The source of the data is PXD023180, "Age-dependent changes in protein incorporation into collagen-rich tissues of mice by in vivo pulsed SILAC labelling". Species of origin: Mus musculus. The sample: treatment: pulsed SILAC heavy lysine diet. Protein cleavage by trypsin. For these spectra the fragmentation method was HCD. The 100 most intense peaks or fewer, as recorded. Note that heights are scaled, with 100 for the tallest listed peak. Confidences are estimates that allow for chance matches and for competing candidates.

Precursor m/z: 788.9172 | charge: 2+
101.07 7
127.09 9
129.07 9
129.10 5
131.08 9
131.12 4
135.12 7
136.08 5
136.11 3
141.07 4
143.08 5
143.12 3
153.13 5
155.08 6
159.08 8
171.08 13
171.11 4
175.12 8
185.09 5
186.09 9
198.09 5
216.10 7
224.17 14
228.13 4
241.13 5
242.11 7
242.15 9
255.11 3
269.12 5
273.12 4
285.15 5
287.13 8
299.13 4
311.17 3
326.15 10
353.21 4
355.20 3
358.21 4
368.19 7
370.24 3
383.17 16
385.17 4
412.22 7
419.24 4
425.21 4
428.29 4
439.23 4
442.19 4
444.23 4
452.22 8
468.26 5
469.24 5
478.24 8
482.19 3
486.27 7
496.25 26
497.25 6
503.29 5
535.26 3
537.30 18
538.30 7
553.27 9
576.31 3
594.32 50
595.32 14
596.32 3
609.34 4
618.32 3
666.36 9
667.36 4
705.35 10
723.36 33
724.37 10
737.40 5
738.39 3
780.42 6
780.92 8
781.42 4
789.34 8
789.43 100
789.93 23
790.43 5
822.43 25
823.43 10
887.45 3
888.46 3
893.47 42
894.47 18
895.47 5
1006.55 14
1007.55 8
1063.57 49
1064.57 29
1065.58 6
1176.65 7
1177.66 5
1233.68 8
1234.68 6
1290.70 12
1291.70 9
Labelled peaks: [(101.07, "a2"), (127.09, "internal GP-CO"), (129.07, "b2"), (131.08, "internal GT-CO"), (135.12, "y1-H2O"), (136.11, "y1-NH3"), (141.07, "internal GT-H2O"), (143.12, "internal GL-CO"), (153.13, "y1"), (155.08, "internal GP"), (159.08, "internal GT"), (171.11, "internal GL"), (185.09, "internal PS"), (186.09, "b3"), (198.09, "internal GTG-H2O"), (216.10, "internal GTG"), (224.17, "y2"), (228.13, "internal GGL"), (242.11, "internal GPS"), (242.15, "internal GLA"), (269.12, "b4-H2O"), (273.12, "internal GTGG"), (285.15, "internal GGLG"), (287.13, "b4"), (326.15, "b5-H2O"), (353.21, "y3"), (383.17, "b6-H2O"), (385.17, "internal PSEA"), (496.25, "b7-H2O"), (497.25, "b7-H2O M+1"), (537.30, "y5"), (538.30, "y5 M+1"), (553.27, "b8-H2O"), (576.31, "y6-H2O"), (594.32, "y6"), (595.32, "y6 M+1"), (596.32, "y6 M+2"), (666.36, "b9-H2O"), (667.36, "b9-H2O M+1"), (705.35, "y7-H2O"), (723.36, "y7"), (724.37, "y7 M+1"), (737.40, "b10-H2O"), (738.39, "b10-H2O M+1"), (822.43, "y8"), (823.43, "y8 M+1"), (893.47, "y9"), (894.47, "y9 M+1"), (895.47, "y9 M+2"), (1006.55, "y10"), (1007.55, "y10 M+1"), (1063.57, "y11"), (1064.57, "y11 M+1"), (1065.58, "y11 M+2"), (1176.65, "y12"), (1177.66, "y12 M+1"), (1233.68, "y13"), (1234.68, "y13 M+1"), (1290.70, "y14"), (1291.70, "y14 M+1")]
Putative IDs:
1. GAGTGGLGLAVEGPSEAK[+6.0201]	99%
Modified residues: a heavy SILAC label on K18 | Calculated mass: 1575.8200 Da | Intensity explained: 67% | Cleavages seen: 15 of 17 | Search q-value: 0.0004 | From protein: Filamin-A (Flna, Q8BTM8) | Location: 1382-1399 | Measured neutral mass: 1575.820 Da | Order not fixed by the main ion series: G1-A2, P14-S15